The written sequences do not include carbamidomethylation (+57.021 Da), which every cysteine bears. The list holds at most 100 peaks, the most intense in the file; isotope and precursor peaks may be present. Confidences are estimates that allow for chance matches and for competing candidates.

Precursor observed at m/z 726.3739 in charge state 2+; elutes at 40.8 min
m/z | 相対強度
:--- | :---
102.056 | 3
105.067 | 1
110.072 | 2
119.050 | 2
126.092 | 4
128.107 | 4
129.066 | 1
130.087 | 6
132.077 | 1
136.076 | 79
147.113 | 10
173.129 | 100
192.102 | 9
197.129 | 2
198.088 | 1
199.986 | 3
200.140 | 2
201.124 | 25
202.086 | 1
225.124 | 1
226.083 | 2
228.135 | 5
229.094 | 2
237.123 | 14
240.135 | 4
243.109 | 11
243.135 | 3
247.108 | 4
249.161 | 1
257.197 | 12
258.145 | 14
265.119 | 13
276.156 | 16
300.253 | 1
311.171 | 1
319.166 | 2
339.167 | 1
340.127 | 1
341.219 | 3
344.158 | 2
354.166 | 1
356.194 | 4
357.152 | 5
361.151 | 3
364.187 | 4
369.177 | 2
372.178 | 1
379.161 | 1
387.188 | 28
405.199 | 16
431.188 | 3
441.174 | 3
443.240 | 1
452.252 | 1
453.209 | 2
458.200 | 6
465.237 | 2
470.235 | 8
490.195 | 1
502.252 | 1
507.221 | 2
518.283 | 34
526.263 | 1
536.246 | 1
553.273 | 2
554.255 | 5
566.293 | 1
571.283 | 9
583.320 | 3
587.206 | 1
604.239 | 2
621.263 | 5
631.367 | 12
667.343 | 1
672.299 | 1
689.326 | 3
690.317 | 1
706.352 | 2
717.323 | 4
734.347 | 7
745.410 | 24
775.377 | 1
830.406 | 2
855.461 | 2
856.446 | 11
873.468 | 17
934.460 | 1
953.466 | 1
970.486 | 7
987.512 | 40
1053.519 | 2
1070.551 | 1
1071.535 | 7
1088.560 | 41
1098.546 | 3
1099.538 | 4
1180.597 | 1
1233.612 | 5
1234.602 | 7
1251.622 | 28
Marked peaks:
102.056	E immonium
130.087	y1-NH3
136.076	Y immonium
147.113	y1
173.129	a2
200.140	int NI-CO
201.124	b2
225.124	int IE-H2O
228.135	int NI
237.123	int YT-CO
243.109	int NQ
243.135	int IE
247.108	int YT-H2O
258.145	y2-H2O
265.119	int YT
276.156	y2
341.219	int NII
344.158	int TNQ
354.166	int IEE-H2O
356.194	int QNI
357.152	int NQN
361.151	int YTN-H2O
364.187	b3
372.178	int IEE
379.161	int YTN
387.188	y3-H2O
405.199	y3
458.200	int TNQN
465.237	b4
470.235	int NQNI
507.221	int YTNQ
518.283	y4
631.367	y5
689.326	b6-H2O
690.317	b6-NH3
745.410	y6
855.461	y7-H2O
856.446	y7-NH3
873.468	y7
934.460	b8
970.486	y8-NH3
987.512	y8
1070.551	y9-H2O
1071.535	y9-NH3
1088.560	y9
1233.612	y10-H2O
1234.602	y10-NH3
1251.622	y10
ID: SIYTNQNIIEEK
How sure: confident, 99%
Modifications: none
Share of listed intensity explained: 82%
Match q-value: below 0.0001
Protein: Prolyl oligopeptidase family serine peptidase (FUT82_14215, A0A0B7GV30)
Protein positions: 2-13
Neutral mass: 1450.733 Da

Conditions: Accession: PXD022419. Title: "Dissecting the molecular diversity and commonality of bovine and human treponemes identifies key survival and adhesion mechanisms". Conditions of this sample: organism: Treponema phagedenis; material: cell pellet. The proteins had been digested by trypsin. Recorded on Q Exactive.